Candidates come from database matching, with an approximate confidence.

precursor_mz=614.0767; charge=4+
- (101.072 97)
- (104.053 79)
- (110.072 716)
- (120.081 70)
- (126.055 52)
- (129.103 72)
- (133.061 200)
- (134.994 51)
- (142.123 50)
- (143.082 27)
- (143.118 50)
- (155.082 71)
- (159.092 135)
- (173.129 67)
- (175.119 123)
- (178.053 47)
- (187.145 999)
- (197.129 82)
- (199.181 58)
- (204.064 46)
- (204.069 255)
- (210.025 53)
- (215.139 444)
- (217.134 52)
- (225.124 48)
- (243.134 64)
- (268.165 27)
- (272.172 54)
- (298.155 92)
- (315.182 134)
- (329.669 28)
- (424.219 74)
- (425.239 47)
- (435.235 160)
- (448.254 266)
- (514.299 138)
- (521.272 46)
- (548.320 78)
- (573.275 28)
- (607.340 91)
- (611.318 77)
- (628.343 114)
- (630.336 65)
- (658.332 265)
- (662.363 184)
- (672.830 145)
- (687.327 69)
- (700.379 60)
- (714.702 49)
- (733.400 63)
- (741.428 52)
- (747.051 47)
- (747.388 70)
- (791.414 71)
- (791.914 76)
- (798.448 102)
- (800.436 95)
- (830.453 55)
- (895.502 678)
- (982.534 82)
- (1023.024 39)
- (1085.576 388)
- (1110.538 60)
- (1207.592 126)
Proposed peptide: TIPPTAGPHPFASFHPGLNPLER - 90%
Molecular formula: C114H169N31O30; Precursor mass error: +5.1 ppm; Explained intensity: 56%; Cleavages seen: 10 of 22; Protein match: Arginine-glutamic acid dipeptide repeats protein (RERE, Q9P2R6); Location: 1354-1376; Taxon: Homo sapiens; Order not fixed by the main ion series: T1-I2, T5-H9, P10-H15, P20-E22
Fragment annotation:
a2: 187.145
imm(H): 110.072
y8: 895.502
b2: 215.139
y8 2+: 448.254
y4: 514.299
y1: 175.119
y5: 628.343
y7: 798.448
b2-H2O: 197.129
y5-NH3: 611.318
y14 2+ iso1: 791.914
int. PPTAG: 424.219
y14 2+: 791.414
int. GP: 155.082
imm(F): 120.081
y21 3+ iso1: 747.388
int. PFASFH: 687.327
int. LE: 243.134
y6: 741.428
y20 3+: 714.702
int. LE-H2O: 225.124
y21 3+: 747.051
int. PPTAGP: 521.272
y19 2+: 1023.024
int. PGL: 268.165

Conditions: Species of origin: Homo sapiens. Conditions of this sample: strain: U2OS; material: cells; method: Q Exactive HF; fraction: F3. These are HCD spectra.